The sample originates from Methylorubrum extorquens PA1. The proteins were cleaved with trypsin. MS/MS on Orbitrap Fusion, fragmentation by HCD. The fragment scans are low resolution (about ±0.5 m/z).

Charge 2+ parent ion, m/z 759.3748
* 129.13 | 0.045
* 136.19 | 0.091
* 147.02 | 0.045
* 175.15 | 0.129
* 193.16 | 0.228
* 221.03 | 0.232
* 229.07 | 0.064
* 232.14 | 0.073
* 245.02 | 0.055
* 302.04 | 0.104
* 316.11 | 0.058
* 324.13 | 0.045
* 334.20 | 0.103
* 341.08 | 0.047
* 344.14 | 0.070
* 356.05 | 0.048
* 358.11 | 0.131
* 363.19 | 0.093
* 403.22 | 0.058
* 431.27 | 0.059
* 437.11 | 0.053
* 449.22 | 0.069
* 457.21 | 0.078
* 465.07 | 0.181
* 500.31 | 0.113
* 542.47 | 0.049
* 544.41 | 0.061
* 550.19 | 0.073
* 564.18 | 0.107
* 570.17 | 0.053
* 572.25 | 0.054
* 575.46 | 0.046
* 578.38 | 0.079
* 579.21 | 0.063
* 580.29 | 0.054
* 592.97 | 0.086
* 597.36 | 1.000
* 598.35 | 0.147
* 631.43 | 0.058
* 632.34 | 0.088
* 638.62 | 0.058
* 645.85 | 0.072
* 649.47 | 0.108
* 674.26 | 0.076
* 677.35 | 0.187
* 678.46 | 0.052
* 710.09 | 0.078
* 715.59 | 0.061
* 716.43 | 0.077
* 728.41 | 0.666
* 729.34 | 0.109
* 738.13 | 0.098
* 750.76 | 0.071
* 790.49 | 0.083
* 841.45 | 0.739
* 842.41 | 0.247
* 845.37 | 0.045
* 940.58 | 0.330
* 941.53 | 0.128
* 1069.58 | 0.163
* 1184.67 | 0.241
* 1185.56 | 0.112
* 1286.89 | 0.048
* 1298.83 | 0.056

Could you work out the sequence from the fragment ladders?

Precursor record: m/z 759.3748 | charge 2+ | neutral mass 1516.735 Da.

y series, C-terminal residue first, counted from water plus a proton (19.018):
y1 175.15: +156.13 = R
y3 363.19: +188.04 = a gap that may be G + M, or S + T (this step gives no order)
y4 500.31: +137.12 = H
y5 597.36: +97.05 = P
y6 728.41: +131.05 = M
y7 841.45: +113.04 = L/I
y8 940.58: +99.13 = V
y9 1069.58: +129.00 = E
y10 1184.67: +115.09 = D
MH+ minus the last y ion: 333.07 = a gap that may be F + W, or M(+15.99) + W (this step gives no order)

b ions, from the N-terminus, starting at a proton (1.007):
b2 221.03: +220.02 = a gap that may be G + Y (this step gives no order)
b3 334.20: +113.17 = L/I
b4 449.22: +115.02 = D
b6 677.35: +228.13 = a gap that may be D + L/I, or E + V, or M + P, or N + N (this step gives no order)
b7 790.49: +113.14 = L/I

Result: [220.02]LDEVLMPH[188.04]R, incomplete where a mass is shown. L is written for L/I.

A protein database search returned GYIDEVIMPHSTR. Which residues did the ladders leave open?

Gap 220.02 -> GY (220.085)
Gap 188.04 -> ST (188.080)
Calculated mass 1516.734 Da; observed 1516.735 Da.

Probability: 99%
Explained peaks:
imm Y	136.19
y_1	175.15
a_2	193.16
b_2	221.03
b_3-H2O	316.11
b_3	334.20
y_3	363.19
b_4-H2O	431.27
b_4	449.22
y_4	500.31
a_5	550.19
y_10²⁺	592.97
y_5	597.36
y_5 iso1	598.35
y_11²⁺	649.47
b_6	677.35
b_6 iso1	678.46
y_6	728.41
y_6 iso1	729.34
b_7	790.49
y_7	841.45
y_7 iso1	842.41
y_8	940.58
y_8 iso1	941.53
y_9	1069.58
y_10	1184.67
y_10 iso1	1185.56